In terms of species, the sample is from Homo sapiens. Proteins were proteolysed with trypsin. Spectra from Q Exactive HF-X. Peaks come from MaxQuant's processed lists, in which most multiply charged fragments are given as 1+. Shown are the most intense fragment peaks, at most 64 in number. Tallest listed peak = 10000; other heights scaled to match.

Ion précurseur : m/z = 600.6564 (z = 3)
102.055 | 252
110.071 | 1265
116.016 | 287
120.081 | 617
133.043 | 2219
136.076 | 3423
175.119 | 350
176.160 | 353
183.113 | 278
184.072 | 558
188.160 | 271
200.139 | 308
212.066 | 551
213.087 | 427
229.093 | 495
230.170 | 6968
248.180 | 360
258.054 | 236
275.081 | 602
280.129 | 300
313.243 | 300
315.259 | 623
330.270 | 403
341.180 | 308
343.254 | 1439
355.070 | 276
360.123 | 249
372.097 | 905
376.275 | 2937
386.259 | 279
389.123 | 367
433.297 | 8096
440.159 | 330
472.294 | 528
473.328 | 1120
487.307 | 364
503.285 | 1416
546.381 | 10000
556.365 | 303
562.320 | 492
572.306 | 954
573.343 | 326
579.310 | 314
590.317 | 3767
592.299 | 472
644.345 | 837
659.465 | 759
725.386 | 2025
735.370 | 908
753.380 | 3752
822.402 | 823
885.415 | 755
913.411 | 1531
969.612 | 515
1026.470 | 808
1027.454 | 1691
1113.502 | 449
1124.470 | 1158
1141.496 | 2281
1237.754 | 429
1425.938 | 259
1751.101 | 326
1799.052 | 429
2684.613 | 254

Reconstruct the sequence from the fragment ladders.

Precursor record: m/z 600.6564 | charge 3+ | neutral mass 1798.947 Da.

y series, C-terminal end first, starting from the mass of water plus a proton (19.018):
y1 376.275: +357.257 = K(+229.16)
y2 433.297: +57.022 = G
y3 546.381: +113.084 = L/I
y4 659.465: +113.084 = L/I
From the end of the y ladder to the whole peptide (MH+): 1140.49 = a gap, not read here

Stepping through the b ions from the N-terminus, beginning from a proton (1.007):
b1 343.254: +342.247 = L/I with the terminal +229.16
b2 503.285: +160.031 = C(+57.02)
b3 590.317: +87.032 = S
b4 753.380: +163.063 = Y
b5 913.411: +160.031 = C(+57.02)
b6 1027.454: +114.043 = N
b7 1141.496: +114.042 = N

We match the spectrum to [TMT6plex]-IC[Carbamidomethyl]SYC[Carbamidomethyl]NNILGK[TMT6plex], calculated mass 1798.948 Da. Note that the steps do not separate L from I.

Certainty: 99%
Interpreted peaks:
y1	376.28
y2	433.30
y3	546.38
y4	659.47
b1	343.25
b2	503.29
b3	590.32
b4	753.38
b5	913.41
b6	1027.45
b7	1141.50
b3-H2O	572.31
b4-H2O	735.37
b7-NH3	1124.47
a1	315.26
a3	562.32
a4	725.39
a5	885.42
a7	1113.50
int. NN	229.09
int. C[Carbamidomethyl]N	275.08
int. C[Carbamidomethyl]NN	389.12
immonium C(cam)	133.04
immonium Y	136.08
whole tag	230.17